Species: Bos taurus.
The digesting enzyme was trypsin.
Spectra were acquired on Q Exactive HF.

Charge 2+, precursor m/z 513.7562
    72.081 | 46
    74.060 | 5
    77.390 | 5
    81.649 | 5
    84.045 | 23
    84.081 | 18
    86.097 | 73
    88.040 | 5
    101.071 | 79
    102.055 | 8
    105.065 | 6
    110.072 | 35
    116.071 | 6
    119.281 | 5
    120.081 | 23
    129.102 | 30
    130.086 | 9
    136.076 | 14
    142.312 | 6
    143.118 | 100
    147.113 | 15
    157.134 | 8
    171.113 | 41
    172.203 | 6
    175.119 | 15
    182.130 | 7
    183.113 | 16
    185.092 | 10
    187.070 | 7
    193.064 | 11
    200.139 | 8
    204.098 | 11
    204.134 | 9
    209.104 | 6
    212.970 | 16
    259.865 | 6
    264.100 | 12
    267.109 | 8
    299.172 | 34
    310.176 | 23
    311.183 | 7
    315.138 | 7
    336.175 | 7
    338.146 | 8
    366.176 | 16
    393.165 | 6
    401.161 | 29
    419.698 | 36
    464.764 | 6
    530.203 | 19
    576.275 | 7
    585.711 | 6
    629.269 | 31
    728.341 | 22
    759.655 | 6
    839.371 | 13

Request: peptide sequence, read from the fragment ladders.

The 2+ precursor ion, m/z 513.7562, has neutral mass 1025.498 Da.

From the C-terminus, the y series, with water plus one proton (19.018) as its origin:
y1 193.064: +174.046 = C(+71.04)
y2 264.100: +71.036 = A
y3 401.161: +137.061 = H
y4 530.203: +129.042 = E
y5 629.269: +99.066 = V
y6 728.341: +99.072 = V
The whole peptide (MH+) lies 298.16 above the last y ion, matching a gap that this step does not resolve

Stepping through the b ions from the N-terminus, beginning from a proton (1.007):
b2 171.113: +170.106 = possibly A + V, or G + L/I (order not shown)
b3 299.172: +128.059 = Q

The steps fix <170.106>QVVEHAC(pam), where a mass stands for residues that they leave open.

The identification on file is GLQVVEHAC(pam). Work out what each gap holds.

170.106 Da is GL, whose residues add up to 170.106.
The peptide's calculated mass is 1025.496 Da.

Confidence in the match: 99%
Peak identities:
143.12 → a2
101.07 → immonium Q
86.10 → immonium L/I
72.08 → immonium V
171.11 → b2
419.70 → y7-H2O++
110.07 → immonium H
299.17 → b3
629.27 → y5
401.16 → y3
84.05 → immonium E-H2O
728.34 → y6
530.20 → y4
366.18 → int(VEH)
839.37 → y7-NH3
264.10 → y2
193.06 → y1
267.11 → int(EH)
102.06 → immonium E
338.15 → int(EHA)
315.14 → y5++
209.10 → int(HA)